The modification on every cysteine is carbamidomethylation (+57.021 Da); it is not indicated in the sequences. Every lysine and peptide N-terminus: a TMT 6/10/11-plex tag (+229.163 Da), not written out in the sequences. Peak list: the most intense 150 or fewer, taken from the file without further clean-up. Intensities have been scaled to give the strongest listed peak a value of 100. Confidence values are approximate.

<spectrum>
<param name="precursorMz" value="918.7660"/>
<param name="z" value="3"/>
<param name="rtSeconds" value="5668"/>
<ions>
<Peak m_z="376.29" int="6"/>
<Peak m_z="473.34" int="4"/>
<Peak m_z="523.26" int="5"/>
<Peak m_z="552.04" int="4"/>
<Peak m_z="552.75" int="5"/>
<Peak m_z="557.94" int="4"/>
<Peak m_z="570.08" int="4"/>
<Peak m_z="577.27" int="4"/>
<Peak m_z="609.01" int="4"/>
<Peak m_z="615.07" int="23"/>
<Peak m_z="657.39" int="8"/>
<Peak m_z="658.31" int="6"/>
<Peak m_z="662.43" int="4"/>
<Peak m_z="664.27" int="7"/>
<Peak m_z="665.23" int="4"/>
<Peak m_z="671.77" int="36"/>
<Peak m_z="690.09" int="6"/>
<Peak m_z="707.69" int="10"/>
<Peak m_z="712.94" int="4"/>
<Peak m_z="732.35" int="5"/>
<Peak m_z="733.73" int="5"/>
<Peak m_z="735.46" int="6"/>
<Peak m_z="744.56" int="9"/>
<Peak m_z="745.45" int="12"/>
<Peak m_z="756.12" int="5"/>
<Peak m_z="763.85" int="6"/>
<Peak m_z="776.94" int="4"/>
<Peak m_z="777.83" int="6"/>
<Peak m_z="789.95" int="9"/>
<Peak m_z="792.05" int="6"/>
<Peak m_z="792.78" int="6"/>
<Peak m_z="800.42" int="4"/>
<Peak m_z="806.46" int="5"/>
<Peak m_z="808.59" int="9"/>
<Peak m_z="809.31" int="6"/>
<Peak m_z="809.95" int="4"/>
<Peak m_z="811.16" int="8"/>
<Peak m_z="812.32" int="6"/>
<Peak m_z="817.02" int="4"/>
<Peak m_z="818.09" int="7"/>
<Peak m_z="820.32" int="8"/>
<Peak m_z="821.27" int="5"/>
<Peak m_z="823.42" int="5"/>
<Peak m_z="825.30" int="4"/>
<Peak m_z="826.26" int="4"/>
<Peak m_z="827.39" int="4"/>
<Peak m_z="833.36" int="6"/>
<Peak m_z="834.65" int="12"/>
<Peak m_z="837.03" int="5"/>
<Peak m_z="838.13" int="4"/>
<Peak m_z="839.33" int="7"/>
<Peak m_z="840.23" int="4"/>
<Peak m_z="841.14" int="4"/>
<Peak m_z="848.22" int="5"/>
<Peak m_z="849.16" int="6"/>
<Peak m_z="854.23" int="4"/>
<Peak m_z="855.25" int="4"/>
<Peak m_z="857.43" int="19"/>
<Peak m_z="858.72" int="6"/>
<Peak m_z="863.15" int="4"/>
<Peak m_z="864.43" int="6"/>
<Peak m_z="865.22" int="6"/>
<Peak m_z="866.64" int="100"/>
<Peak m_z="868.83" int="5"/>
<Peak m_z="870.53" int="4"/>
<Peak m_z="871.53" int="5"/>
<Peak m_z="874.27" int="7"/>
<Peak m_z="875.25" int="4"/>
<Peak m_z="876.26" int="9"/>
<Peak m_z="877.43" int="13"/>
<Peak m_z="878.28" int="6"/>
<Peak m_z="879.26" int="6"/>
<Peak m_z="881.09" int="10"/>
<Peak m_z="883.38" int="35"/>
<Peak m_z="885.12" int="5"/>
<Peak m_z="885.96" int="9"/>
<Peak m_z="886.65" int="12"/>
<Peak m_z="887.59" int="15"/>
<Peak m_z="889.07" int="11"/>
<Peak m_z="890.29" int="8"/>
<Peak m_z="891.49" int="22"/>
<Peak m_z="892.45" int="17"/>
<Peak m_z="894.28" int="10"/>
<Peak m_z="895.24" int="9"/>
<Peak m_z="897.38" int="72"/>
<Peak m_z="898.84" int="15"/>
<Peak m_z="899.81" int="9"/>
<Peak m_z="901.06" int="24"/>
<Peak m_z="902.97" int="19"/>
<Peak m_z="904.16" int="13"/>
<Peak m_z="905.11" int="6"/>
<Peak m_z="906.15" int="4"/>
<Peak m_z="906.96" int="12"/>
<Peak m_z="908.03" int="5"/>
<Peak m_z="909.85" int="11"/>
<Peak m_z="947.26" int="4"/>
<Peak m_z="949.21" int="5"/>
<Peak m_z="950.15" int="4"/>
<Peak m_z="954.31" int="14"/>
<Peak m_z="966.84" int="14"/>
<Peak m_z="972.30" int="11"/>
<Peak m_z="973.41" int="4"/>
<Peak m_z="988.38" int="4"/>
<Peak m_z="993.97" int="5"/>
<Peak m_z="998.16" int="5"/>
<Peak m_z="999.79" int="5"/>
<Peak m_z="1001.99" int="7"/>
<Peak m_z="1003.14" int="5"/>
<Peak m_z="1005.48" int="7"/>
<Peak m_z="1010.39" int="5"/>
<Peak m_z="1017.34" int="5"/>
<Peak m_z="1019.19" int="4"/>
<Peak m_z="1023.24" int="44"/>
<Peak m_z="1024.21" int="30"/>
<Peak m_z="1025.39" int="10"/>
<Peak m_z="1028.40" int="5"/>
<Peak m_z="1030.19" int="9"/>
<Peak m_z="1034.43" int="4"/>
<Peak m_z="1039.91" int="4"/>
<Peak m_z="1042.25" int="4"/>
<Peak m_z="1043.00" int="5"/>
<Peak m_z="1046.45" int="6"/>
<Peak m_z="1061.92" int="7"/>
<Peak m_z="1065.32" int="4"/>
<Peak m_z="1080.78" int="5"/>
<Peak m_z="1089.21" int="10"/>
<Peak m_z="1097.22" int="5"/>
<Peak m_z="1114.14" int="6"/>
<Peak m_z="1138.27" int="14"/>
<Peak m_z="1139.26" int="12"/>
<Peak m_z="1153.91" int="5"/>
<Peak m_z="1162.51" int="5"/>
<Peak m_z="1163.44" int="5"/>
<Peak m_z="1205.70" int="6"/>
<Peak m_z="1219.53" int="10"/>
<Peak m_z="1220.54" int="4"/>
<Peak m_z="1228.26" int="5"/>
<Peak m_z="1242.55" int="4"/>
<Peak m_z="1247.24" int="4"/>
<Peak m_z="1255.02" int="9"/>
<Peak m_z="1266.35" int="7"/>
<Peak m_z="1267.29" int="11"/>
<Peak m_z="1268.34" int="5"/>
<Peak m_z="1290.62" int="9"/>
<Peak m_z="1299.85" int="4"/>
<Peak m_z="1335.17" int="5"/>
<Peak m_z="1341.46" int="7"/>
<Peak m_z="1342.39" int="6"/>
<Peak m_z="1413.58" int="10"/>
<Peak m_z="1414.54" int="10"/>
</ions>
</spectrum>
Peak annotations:
m/z 577.27: y5
m/z 664.27: y6
m/z 811.16: y7
m/z 1023.24: y9
m/z 1138.27: y10
m/z 1266.35: y11
m/z 1413.58: y12
m/z 707.69: y12²⁺
m/z 901.06: y15²⁺
m/z 523.26: b3
m/z 839.33: b6
m/z 954.31: b7
m/z 1228.26: b9
m/z 1341.46: b10
m/z 671.77: b10²⁺
m/z 744.56: b11²⁺
m/z 808.59: b12²⁺
m/z 866.64: b13²⁺
m/z 972.30: b15²⁺
m/z 1089.21: b17²⁺
m/z 1219.53: b19²⁺
m/z 1255.02: b20²⁺
m/z 1290.62: b21²⁺
m/z 840.23: b6 isotope
m/z 1024.21: y9 isotope
m/z 1139.26: y10 isotope
m/z 1342.39: b10 isotope
m/z 1414.54: y12 isotope
Possible identities: {"HGVSQTDCNIM(ox)QDPDFSFLAAR": "near certain"}
Mods: oxidation on M11
Chemical formula: C114[13C]4H181N32[15N]O39S2
Calculated mass: 2753.2740 Da
Precursor error: +0.8 ppm
Explained intensity: 32%
Bonds covered: 14 of 21
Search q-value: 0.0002
Protein: Chromodomain-helicase-DNA-binding protein 8 (CHD8, Q9HCK8)
Protein positions: 1940-1961
Protein's organism: Homo sapiens

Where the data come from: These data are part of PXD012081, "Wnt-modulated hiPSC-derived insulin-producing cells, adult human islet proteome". Material from Homo sapiens was analysed. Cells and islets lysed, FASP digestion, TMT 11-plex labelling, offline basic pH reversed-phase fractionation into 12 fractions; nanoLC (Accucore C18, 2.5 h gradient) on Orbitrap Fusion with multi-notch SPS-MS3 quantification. Sample details: run type: fraction series; material: hiPSC-derived pancreatic endocrine cells and adult pancreatic islets (mixed in TMT pool); extract: basic pH reversed-phase peptide fraction. The proteins had been digested by trypsin. Spectra were acquired by CID fragmentation; the instrument was Orbitrap Fusion. Fragment m/z values are accurate only to about 0.5.